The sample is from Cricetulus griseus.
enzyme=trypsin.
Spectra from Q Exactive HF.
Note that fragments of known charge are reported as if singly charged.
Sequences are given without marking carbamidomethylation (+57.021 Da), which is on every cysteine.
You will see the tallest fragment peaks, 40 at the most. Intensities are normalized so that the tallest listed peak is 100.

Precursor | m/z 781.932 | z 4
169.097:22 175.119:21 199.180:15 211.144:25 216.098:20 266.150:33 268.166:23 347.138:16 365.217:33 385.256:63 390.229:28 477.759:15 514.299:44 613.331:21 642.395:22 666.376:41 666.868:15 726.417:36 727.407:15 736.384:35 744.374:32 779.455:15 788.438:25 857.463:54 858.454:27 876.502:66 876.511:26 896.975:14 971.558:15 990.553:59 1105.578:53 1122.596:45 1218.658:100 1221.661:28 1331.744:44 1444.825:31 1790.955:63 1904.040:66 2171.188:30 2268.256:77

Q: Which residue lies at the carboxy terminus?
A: R = arginine.

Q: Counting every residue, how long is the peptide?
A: It has 28 residues.

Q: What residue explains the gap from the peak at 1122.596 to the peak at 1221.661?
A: Observed difference: 99.065. Matching residue: valine (V). Residue mass: 99.068.

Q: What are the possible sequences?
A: LPAFSPLMPPAVISQMLLLDNPHKEPLR
Match probability: 0.99

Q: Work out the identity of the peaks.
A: 1218.66 y_10, 2268.26 y_20, 1904.04 y_16, 876.50 y_7, 385.26 y_3, 1790.96 y_15, 990.55 y_8, 857.46 b_8, 1105.58 y_9, 1122.60 b_11, 1331.74 y_11, 514.30 y_4, 666.38 y_11++, 726.42 b_7, 365.22 internal PPAV, 266.15 internal PPA, 1444.83 y_12, 2171.19 y_19, 390.23 y_6++, 1221.66 b_12, 211.14 b_2, 788.44 y_13++, 268.17 internal PAV, 642.40 y_5, 169.10 internal PA, 175.12 y_1, 613.33 b_6, 216.10 internal SQ, 347.14 internal SQM, 779.46 y_6

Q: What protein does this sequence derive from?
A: ADP-ribosylation factor-binding protein GGA2 isoform X4 (LOC100754853, A0A8C2MHD1), residues 546 to 573; number of other genes with the same peptide: 1.